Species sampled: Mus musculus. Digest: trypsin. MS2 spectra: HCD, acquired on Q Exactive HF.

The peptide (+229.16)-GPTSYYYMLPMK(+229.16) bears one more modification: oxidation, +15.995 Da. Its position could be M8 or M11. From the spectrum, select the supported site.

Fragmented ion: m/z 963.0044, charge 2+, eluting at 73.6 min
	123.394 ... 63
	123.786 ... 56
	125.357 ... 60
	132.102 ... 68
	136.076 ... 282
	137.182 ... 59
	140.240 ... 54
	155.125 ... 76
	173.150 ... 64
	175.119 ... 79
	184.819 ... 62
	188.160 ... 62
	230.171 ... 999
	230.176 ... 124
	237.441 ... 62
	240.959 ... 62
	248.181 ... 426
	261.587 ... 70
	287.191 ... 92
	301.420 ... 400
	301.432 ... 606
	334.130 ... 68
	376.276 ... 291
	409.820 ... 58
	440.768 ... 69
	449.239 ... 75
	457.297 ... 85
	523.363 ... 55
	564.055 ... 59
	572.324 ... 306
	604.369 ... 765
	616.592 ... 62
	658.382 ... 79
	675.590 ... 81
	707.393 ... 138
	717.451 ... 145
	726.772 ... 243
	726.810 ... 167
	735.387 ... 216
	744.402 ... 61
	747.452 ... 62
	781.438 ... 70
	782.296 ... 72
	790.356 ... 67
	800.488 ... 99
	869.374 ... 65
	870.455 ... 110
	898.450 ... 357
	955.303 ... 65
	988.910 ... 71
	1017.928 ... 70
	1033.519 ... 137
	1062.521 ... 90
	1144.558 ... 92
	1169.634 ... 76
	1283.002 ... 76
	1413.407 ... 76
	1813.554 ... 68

The location is M8: (+229.16)-GPTSYYYM(+15.99)LPMK(+229.16). It is M8, and not M11, that fits y3 at 604.369 and y4 at 717.451.

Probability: 0.99
Assignments: 136.076 [immonium Y] | 230.171 [cleaved tag] | 287.191 [b1] | 376.276 [y1] | 457.297 [a3] | 572.324 [b4] | 604.369 [y3] | 707.393 [a5] | 717.451 [y4] | 735.387 [b5] | 800.488 [y5-CH4SO] | 870.455 [a6] | 898.450 [b6] | 1144.558 [b8-CH4SO]